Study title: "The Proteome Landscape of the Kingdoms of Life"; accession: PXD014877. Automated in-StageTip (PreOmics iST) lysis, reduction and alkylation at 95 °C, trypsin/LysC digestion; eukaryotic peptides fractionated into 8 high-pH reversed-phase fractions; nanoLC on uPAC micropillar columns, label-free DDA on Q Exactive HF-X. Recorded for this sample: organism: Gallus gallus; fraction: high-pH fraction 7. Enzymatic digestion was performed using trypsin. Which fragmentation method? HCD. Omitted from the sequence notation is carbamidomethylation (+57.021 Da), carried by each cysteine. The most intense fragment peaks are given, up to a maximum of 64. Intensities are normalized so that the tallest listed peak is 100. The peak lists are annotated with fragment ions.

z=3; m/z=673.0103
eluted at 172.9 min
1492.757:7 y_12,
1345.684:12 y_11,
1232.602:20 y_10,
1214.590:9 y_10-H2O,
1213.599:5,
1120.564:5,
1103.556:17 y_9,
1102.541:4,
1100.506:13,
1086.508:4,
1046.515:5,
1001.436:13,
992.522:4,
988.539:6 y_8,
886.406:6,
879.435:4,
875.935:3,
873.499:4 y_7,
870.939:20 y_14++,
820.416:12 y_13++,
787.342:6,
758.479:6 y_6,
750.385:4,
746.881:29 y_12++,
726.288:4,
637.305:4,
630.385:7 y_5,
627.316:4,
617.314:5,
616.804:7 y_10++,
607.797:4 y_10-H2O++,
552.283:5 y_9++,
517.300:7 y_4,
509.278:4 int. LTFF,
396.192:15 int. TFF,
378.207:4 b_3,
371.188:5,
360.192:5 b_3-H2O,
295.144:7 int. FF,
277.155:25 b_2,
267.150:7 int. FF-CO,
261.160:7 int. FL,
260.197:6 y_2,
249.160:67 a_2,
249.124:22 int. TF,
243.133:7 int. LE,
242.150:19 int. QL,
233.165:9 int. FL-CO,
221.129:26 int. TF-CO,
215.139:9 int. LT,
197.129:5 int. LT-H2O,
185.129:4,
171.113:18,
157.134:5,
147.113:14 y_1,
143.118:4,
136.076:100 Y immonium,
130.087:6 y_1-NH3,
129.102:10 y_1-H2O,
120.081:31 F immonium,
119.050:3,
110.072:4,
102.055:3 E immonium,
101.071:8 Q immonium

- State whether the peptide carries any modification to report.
  No modifications to list.

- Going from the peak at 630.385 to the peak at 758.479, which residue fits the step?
  Difference 128.094, in line with lysine (K) (residue mass 128.095).

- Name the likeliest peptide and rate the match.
  YLTFFLEDDDKLEQLK
Estimated probability: 99%
Other possibilities: none close

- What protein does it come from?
  Tryptophan--tRNA ligase, cytoplasmic (WARS, E1C2Z5, Gallus gallus), residues 405 to 420.

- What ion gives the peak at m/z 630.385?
  At m/z 630.385: y_5, corresponding to the last 5 residues (LEQLK), charge 1+.

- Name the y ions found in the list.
  y1, y2, y4, y5, y6, y7, y8, y9, y10, y11, y12, y13 and y14.